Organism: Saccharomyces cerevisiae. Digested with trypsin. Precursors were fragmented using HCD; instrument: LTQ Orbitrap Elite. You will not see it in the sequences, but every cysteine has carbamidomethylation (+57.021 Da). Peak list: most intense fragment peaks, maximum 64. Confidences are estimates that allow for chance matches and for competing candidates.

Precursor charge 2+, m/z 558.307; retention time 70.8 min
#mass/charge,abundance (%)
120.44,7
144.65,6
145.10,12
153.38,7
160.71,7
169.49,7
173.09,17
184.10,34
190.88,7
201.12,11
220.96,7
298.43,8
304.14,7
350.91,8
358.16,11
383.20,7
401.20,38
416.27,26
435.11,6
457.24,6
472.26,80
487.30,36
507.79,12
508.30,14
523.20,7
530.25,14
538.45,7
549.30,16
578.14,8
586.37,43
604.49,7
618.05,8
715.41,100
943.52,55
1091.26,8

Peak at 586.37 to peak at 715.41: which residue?
The gap is 129.04, which matches glutamate (E), residue mass 129.04.

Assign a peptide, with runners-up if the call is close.
TAK(+100.02)EVAGAIR - 0.99

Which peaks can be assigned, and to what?
715.41 y(7), 472.26 y(8) 2+, 943.52 y(8), 586.37 y(6), 401.20 b(3), 487.30 y(5), 416.27 y(4), 173.09 b(2), 549.30 precursor-H2O 2+, 530.25 b(4), 145.10 a(2), 358.16 int(K(+100.02)E), 383.20 b(3)-H2O

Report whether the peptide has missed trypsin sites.
None were missed.